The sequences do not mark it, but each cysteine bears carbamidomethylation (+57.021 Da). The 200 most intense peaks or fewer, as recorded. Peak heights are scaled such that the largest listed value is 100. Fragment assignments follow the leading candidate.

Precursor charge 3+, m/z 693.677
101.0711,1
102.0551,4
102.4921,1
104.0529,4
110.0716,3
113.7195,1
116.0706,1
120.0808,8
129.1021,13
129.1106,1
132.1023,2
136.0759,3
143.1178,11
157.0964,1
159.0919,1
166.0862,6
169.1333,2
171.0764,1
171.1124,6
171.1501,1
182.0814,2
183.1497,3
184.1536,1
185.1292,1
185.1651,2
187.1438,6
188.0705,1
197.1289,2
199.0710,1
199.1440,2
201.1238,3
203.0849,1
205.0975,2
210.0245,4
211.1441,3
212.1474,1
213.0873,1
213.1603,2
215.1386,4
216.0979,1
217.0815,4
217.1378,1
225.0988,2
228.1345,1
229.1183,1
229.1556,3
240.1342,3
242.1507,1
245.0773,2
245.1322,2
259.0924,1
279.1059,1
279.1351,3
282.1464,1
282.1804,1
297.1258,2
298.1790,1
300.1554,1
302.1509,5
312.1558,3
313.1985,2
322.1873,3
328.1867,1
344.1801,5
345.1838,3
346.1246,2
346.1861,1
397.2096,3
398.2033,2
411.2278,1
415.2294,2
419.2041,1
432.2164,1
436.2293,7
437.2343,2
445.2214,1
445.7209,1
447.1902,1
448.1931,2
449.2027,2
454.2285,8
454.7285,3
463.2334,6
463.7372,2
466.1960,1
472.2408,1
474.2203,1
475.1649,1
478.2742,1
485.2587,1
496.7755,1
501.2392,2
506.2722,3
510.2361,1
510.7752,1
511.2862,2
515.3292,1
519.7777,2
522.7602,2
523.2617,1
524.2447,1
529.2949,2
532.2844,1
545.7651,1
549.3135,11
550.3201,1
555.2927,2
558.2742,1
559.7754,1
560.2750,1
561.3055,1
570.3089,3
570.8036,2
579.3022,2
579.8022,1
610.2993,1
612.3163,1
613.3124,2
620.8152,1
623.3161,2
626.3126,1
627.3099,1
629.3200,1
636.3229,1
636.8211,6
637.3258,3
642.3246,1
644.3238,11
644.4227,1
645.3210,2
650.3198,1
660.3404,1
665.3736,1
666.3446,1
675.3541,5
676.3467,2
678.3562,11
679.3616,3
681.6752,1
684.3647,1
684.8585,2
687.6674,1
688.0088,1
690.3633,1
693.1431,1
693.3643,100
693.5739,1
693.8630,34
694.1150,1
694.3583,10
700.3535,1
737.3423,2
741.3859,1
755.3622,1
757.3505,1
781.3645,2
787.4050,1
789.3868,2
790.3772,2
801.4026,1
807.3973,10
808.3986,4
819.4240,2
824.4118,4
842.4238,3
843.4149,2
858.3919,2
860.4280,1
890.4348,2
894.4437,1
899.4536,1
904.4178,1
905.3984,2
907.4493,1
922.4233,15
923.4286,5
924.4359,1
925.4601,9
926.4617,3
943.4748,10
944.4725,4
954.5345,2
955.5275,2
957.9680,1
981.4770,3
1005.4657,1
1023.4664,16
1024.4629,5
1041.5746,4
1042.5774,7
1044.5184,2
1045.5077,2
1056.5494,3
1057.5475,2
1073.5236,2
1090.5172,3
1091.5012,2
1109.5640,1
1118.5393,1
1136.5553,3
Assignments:
1023.4664 y8
922.4233 y7
644.3238 b6
549.3135 y4
678.3562 y5
143.1178 a2
807.3973 y6
943.4748 b9
925.4601 b9-18
120.0808 imm(F)
436.2293 y3
463.2334 b9-18^2
187.1438 internal TL-28
636.8211 b12^2
166.0862 y1
171.1124 b2
1024.4629 y8 13C
923.4286 y7 13C
217.0815 internal TD
808.3986 y6 13C
215.1386 internal TL
944.4725 b9 13C
824.4118 b8-18
102.0551 imm(E)
1136.5553 y9
842.4238 b8
679.3616 y5 13C
322.1873 y2
926.4617 b9-18 13C
1056.5494 b10
637.3258 b12^2 13C
511.2862 b5-18
579.3022 b11^2
529.2949 b5
645.3210 b6 13C
789.3868 y6-18
437.2343 y3 13C
790.3772 y6-17
245.0773 internal DE
463.7372 b9-18^2 13C
197.1289 internal TL-18
519.7777 b10-18^2
1057.5475 b10 13C
905.3984 y7-17
890.4348 y15^2
346.1246 internal TDE
550.3201 y4 13C
300.1554 b3
1118.5393 y9-18
660.3404 y5-18
282.1464 b3-18
687.6674 precursor-18^3
559.7754 y9-18^2
904.4178 y7-18
472.2408 b9^2
259.0924 internal EE
213.0873 internal DP
474.2203 internal EKTD
1005.4657 y8-18
626.3126 b6-18
757.3505 b14-17^2
924.4359 y7 13C2
199.0710 internal TD-18
610.2993 y10-18^2
560.2750 y9-18^2 13C
228.1345 internal IN
532.2844 y4-17
475.1649 internal TDEE
419.2041 y3-17
411.2278 b4-17
579.8022 b11^2 13C
Call: GIEKTDPTTLTDEEINRF
Confidence in the match: confident
Mods: none; Theoretical neutral mass: 2078.0168 Da; Bonds covered: 14 of 17; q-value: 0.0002; Protein: C-1-tetrahydrofolate synthase, cytoplasmic (MTHFD1, P11586); Residues: 501-518; Order taken from the database: G1-I2, K4-T5, P7-T8

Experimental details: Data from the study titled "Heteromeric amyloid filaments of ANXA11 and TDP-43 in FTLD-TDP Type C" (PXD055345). Species sampled: Homo sapiens. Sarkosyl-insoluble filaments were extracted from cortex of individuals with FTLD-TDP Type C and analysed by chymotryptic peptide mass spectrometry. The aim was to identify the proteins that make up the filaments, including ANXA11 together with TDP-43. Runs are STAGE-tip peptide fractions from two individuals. Sample conditions: material: prefrontal cortex, sarkosyl-insoluble filament extract; clinical group: FTLD-TDP type C; extract: sarkosyl-insoluble, chymotrypsin digest; fraction: 2. The enzyme used for digestion was chymotrypsin. Fragment spectra were generated by HCD and measured on Q Exactive Plus.